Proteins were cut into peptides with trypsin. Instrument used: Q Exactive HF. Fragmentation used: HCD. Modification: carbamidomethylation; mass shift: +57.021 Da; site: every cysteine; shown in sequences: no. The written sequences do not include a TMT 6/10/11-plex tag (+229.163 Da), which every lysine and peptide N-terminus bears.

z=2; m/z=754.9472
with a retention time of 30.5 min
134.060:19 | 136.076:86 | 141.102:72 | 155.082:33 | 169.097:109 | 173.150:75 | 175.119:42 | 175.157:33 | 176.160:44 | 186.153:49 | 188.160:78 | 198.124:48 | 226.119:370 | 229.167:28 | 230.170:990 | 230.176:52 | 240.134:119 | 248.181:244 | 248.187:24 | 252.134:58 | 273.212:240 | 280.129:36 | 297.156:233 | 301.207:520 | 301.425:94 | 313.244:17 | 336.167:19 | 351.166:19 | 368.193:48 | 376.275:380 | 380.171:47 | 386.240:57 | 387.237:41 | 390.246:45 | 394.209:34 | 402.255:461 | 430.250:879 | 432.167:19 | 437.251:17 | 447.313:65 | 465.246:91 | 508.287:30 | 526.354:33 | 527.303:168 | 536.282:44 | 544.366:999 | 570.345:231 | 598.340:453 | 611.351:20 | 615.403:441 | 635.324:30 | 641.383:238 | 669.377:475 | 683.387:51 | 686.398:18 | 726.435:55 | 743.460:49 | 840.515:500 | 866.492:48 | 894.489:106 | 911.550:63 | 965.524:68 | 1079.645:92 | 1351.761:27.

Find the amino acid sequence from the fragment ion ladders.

Precursor record: m/z 754.9472 | charge 2+ | neutral mass 1507.880 Da.

y ions, from the C-terminus, starting at water plus a proton (19.018):
y1 376.275: +357.257 = K(+229.16)
y2 447.313: +71.038 = A
y3 544.366: +97.053 = P
y4 615.403: +71.037 = A
y5 743.460: +128.057 = Q
y6 840.515: +97.055 = P
y7 911.550: +71.035 = A
y9 1079.645: +168.095 = a mass that would fit A + P
How far from the last y ion to MH+? 429.24 = a mass that would fit A + E, after taking off the terminal +229.16

b ladder (N-terminus first), start = proton (1.007):
b1 301.207: +300.200 = A with the terminal +229.16
b2 430.250: +129.043 = E
b3 527.303: +97.053 = P
b4 598.340: +71.037 = A
b5 669.377: +71.037 = A
b7 894.489: +225.112 = a mass that would fit P + Q
b8 965.524: +71.035 = A
Difference between MH+ less water and the last b ion: 525.35 = an unread stretch

The peptide comes out as AEPAAPQAPAK, calculated mass 1507.876 Da.

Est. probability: 99%
Assignments: 544.366 = y3, 230.170 = whole tag, 430.250 = b2, 301.207 = b1, 840.515 = y6, 669.377 = b5, 402.255 = a2, 598.340 = b4, 615.403 = y4, 376.275 = y1, 226.119 = int(PQ), 273.212 = a1, 641.383 = a5, 297.156 = int(APQ), 570.345 = a4, 527.303 = b3, 240.134 = int(PAA), 169.097 = int(PA), 894.489 = b7, 1079.645 = y9, 465.246 = int(PAAPQ), 141.102 = int(PA-CO), 965.524 = b8, 447.313 = y2, 911.550 = y7, 726.435 = y5-NH3, 743.460 = y5, 198.124 = int(PQ-CO), 866.492 = a7, 368.193 = int(AAPQ), 536.282 = int(PAAPQA), 394.209 = int(PQAP), 526.354 = y3-H2O